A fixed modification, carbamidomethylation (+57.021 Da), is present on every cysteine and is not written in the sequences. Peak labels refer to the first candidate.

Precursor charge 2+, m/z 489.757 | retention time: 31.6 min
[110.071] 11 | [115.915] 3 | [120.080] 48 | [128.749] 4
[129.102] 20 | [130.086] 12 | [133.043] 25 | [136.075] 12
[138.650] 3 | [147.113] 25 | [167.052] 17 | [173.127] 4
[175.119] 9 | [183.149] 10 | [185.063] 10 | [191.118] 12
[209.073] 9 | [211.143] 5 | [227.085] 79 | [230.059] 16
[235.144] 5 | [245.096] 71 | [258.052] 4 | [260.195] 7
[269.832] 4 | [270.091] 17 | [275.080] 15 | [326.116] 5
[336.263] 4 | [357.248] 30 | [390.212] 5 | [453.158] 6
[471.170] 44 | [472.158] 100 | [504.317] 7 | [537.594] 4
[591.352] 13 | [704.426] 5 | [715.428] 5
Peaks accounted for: y(1) at 147.11; y(2) at 260.20; y(3) at 357.25; y(4) at 504.32; y(5) at 591.35; y(6) at 704.43; b(2) at 275.08; y(1)-H2O at 129.10; y(1)-NH3 at 130.09; b(2)-NH3 at 258.05; a(1) at 133.04; F immonium at 120.08
Top hit: CNISFPIK (prob. 99%)
Modified residues: only the fixed ones
Chemical formula: C44H71N11O12S
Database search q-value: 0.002
Measured neutral mass: 977.499 Da

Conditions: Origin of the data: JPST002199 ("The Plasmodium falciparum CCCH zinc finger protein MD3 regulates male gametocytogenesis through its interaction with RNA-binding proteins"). Recorded for this sample: organism: Plasmodium falciparum. Enzyme: trypsin. The data were collected using HCD fragmentation.